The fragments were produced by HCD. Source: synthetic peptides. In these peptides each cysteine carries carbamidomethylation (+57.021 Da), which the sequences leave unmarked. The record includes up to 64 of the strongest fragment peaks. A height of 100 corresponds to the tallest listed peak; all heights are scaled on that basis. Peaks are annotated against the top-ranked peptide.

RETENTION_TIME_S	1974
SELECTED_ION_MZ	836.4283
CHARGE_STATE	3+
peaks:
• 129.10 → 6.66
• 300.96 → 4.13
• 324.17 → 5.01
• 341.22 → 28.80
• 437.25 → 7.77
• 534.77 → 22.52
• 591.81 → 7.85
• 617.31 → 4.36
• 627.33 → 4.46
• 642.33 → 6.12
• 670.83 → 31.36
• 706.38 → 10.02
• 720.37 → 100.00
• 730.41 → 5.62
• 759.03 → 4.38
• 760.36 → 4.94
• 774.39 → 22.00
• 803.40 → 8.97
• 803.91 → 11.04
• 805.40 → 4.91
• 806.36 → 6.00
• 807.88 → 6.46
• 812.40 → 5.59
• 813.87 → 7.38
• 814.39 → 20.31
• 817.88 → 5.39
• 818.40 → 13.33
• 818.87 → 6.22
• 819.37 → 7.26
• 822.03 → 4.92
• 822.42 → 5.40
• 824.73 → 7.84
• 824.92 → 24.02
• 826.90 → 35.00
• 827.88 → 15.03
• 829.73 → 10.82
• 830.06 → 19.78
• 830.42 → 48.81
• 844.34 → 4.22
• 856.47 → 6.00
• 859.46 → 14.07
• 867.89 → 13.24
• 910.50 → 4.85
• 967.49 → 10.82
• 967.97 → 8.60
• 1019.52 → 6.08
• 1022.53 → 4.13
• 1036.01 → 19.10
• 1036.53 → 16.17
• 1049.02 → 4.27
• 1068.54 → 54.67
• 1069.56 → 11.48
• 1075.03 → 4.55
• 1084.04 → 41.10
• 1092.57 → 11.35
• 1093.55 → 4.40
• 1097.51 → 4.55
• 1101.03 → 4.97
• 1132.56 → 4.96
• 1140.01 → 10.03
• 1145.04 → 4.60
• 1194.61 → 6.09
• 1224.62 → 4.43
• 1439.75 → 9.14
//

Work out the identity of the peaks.
* 129.10 = y1-H2O+
* 324.17 = b3+
* 341.22 = y3+
* 437.25 = b4+
* 534.77 = y9++
* 591.81 = b10++
* 642.33 = b11++
* 670.83 = b12++
* 720.37 = b13++
* 730.41 = b6+
* 774.39 = y20+++
* 803.40 = y21+++
* 824.92 = y15++
* 830.42 = parent-H2O+++
* 856.47 = y7+
* 859.46 = b7+
* 967.49 = y17++
* 1019.52 = b18++
* 1036.01 = y18++
* 1036.53 = b9-NH3+
* 1068.54 = y9+
* 1075.03 = b19-H2O++
* 1084.04 = b19++
* 1092.57 = y19++
* 1132.56 = b20++
* 1224.62 = y11+
* 1439.75 = b13+

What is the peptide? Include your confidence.
VSHLHREPPETGVPDLCLEPPK
Confidence: confident, 99%